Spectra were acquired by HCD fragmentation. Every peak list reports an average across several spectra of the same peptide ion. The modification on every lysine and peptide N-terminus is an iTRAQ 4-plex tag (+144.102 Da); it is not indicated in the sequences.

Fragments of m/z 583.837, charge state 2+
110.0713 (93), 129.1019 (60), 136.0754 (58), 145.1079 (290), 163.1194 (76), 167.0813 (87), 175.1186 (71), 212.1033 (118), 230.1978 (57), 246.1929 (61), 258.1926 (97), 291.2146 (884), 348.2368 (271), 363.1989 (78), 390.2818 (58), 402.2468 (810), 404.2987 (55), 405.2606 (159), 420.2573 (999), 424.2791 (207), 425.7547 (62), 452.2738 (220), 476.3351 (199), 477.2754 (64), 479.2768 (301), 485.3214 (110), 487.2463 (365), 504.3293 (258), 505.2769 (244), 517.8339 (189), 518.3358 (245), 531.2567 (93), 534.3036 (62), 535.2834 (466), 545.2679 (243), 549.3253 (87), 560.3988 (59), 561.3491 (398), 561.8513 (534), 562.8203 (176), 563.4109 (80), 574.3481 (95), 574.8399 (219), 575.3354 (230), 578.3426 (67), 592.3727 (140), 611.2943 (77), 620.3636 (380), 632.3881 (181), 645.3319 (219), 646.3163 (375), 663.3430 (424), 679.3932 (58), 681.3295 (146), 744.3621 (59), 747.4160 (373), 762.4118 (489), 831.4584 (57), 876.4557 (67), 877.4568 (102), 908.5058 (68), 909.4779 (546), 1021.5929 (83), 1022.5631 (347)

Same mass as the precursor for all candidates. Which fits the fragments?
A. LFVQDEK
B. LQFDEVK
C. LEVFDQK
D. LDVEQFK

A fits best. b and y ions matched in the spectrum: 12 for A, 5 for B, 5 for C and 4 for D.

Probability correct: 99%
Ions assigned: 145.1079 (whole tag), 230.1978 (a_1), 258.1926 (b_1), 291.2146 (y_1), 402.2468 (y_2-H2O), 405.2606 (b_2), 420.2573 (y_2), 476.3351 (a_3), 504.3293 (b_3), 535.2834 (y_3), 632.3881 (b_4), 645.3319 (y_4-H2O), 646.3163 (y_4-NH3), 663.3430 (y_4), 747.4160 (b_5), 762.4118 (y_5), 876.4557 (b_6), 909.4779 (y_6)